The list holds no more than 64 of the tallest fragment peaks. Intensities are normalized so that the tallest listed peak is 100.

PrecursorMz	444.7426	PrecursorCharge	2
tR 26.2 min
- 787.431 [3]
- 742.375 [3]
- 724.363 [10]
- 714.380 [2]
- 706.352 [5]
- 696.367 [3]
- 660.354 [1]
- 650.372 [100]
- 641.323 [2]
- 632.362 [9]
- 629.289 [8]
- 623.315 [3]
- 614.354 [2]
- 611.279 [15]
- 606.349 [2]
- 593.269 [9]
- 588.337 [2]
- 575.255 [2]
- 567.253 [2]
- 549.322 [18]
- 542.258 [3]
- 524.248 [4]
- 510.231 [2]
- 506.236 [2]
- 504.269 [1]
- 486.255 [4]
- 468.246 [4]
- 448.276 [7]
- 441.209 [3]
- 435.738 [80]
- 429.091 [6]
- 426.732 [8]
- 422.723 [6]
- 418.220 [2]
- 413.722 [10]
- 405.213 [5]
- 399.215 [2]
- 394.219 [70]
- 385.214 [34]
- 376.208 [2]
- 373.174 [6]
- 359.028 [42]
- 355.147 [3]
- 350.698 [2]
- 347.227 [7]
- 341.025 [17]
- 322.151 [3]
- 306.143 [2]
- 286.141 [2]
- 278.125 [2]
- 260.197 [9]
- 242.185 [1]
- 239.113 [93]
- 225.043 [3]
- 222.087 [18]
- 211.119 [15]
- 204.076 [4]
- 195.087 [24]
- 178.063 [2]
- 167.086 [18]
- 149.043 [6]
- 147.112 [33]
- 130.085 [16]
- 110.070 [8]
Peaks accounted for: 110.070 [H immonium], 130.085 [y1-NH3], 147.112 [y1], 211.119 [a2], 239.113 [b2], 242.185 [y2-H2O], 260.197 [y2], 306.143 [b6-H2O²⁺], 322.151 [b3-H2O], 347.227 [y3], 385.214 [y7-H2O²⁺], 394.219 [y7²⁺], 435.738 [precursor-H2O²⁺], 441.209 [b4], 448.276 [y4], 524.248 [b5-H2O], 542.258 [b5], 549.322 [y5], 611.279 [b6-H2O], 629.289 [b6], 632.362 [y6-H2O], 650.372 [y6], 714.380 [a7], 724.363 [b7-H2O], 742.375 [b7], 787.431 [y7]
Sequence: THTTTSLK
Confidence: 99%
Alternative assignments: none
Modified residues: none
Calculated monoisotopic mass: 887.4712 Da
Precursor mass error: -0.7 ppm
Explained intensity: 70%
From protein: GLOBIN domain-containing protein (HPBE_LOCUS14590, A0A183G0G6)
Residues: 26-33
Precursor neutral mass: 887.471 Da
Order not shown by the fragments: none

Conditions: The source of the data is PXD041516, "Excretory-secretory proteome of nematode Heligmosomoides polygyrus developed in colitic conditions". Taxonomy: Heligmosomoides polygyrus bakeri. Sample conditions: material: excretory-secretory products; time: L4 stage (6 days post infection). The proteins were cleaved with trypsin. The experiment used LTQ Orbitrap Elite as its mass spectrometer.